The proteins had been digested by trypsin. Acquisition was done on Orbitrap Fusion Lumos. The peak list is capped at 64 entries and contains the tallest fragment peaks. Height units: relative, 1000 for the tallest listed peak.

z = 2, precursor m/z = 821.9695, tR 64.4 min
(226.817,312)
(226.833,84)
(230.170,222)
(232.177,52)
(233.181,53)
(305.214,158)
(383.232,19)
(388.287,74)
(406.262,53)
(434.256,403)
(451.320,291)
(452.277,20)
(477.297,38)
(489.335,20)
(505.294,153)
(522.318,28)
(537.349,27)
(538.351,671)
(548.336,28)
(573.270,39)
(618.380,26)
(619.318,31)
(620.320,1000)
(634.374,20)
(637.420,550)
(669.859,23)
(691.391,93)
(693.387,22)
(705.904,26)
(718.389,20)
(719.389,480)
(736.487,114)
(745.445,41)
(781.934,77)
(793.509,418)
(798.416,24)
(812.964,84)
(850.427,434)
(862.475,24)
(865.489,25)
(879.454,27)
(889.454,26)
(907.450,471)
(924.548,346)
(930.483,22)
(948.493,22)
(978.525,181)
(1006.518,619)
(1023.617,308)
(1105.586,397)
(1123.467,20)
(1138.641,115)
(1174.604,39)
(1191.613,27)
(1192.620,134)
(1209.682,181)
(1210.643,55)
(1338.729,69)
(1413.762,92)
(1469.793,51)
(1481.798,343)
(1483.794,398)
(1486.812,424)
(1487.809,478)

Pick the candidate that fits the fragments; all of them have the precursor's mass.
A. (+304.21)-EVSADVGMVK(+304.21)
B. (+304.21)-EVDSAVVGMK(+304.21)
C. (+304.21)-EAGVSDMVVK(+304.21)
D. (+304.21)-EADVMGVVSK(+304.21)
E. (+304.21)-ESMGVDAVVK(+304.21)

D
Matching b and y ions: 5 for A, 4 for B, 6 for C, 18 for D and 4 for E.

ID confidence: 99%
Peaks accounted for: 305.214: cleaved tag, 406.262: a1, 434.256: b1, 451.320: y1, 477.297: a2, 505.294: b2, 538.351: y2, 620.320: b3, 637.420: y3, 691.391: a4, 719.389: b4, 736.487: y4, 793.509: y5, 812.964: precursor-H2O++, 850.427: b5, 879.454: a6, 907.450: b6, 924.548: y6, 978.525: a7, 1006.518: b7, 1023.617: y7, 1105.586: b8, 1138.641: y8, 1174.604: b9-H2O, 1192.620: b9, 1209.682: y9